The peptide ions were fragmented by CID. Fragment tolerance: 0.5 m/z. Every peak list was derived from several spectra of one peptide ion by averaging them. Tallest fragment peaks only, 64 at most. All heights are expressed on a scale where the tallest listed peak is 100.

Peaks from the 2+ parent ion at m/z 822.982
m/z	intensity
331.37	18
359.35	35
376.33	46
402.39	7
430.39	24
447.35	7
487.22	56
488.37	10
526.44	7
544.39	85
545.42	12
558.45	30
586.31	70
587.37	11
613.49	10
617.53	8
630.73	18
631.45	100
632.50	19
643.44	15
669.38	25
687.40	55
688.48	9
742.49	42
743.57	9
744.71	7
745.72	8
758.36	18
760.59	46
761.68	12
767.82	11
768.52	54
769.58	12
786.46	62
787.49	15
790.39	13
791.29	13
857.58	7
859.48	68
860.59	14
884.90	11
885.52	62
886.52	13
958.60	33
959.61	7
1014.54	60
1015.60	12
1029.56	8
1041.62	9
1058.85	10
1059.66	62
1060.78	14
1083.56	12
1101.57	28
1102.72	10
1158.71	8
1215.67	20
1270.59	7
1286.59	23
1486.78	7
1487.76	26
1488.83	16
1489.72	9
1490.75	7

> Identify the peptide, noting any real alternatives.
(+229.16)-EAGVTVVESPAK(+229.16) 0.99

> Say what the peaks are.
331.37 is a1+; 359.35 is b1+; 376.33 is y1+; 402.39 is a2+; 447.35 is y2+; 487.22 is b3+; 488.37 is b3+ isotope; 526.44 is y3-H2O+; 544.39 is y3+; 545.42 is y3+ isotope; 558.45 is a4+; 586.31 is b4+; 587.37 is b4+ isotope; 613.49 is y4-H2O+; 631.45 is y4+; 632.50 is y4+ isotope; 669.38 is b5-H2O+; 687.40 is b5+; 688.48 is b5+ isotope; 742.49 is y5-H2O+; 743.57 is y5-H2O+ isotope; 760.59 is y5+; 761.68 is y5+ isotope; 768.52 is b6-H2O+; 769.58 is b6-H2O+ isotope; 786.46 is b6+; 787.49 is b6+ isotope; 857.58 is a7+; 859.48 is y6+; 860.59 is y6+ isotope; 885.52 is b7+; 886.52 is b7+ isotope; 958.60 is y7+; 959.61 is y7+ isotope; 1014.54 is b8+; 1015.60 is b8+ isotope; 1041.62 is y8-H2O+; 1059.66 is y8+; 1060.78 is y8+ isotope; 1083.56 is b9-H2O+; 1101.57 is b9+; 1102.72 is b9+ isotope; 1158.71 is y9+; 1215.67 is y10+

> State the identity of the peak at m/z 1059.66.
m/z 1059.66, ion y8+, the last 8 residues (TVVESPAK), charge 1+.